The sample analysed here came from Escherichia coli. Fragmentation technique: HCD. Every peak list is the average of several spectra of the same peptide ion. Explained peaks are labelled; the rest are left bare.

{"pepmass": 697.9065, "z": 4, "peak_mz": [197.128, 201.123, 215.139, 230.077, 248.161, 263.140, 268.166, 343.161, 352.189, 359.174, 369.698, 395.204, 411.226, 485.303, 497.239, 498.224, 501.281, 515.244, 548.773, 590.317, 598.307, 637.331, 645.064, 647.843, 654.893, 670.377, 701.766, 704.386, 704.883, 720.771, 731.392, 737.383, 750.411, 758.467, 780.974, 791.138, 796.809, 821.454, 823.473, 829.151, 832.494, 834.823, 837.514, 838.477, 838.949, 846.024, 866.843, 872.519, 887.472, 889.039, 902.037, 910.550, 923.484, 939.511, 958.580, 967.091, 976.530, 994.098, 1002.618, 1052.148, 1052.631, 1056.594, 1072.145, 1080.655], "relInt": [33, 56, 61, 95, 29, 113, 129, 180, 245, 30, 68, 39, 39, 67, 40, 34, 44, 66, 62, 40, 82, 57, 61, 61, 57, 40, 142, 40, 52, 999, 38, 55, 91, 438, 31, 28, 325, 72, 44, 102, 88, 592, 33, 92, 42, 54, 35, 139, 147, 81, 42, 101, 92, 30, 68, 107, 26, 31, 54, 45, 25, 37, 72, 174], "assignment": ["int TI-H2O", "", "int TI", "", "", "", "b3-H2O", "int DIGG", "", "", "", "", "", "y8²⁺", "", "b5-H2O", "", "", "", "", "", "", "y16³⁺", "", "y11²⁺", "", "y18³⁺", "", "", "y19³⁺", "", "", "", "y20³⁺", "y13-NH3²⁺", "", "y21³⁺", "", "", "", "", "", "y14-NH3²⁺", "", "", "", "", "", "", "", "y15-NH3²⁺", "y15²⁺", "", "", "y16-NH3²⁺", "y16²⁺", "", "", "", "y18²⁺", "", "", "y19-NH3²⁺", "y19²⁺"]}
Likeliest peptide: ATIN(deam)DIGGILELIRPLEQQGILVRR (prob. 90%)
Modifications: deamidation on N4
Calculated monoisotopic mass: 2787.5971 Da
Matched intensity: 49%
Bonds covered: 8 of 24
From protein: Amino-acid acetyltransferase (argA, P0A6C5)
Location: 301-325
Protein's organism: Escherichia coli
Order not shown by the fragments: A1-N4, G8-I9, E11-R14, P15-E17, Q18-R25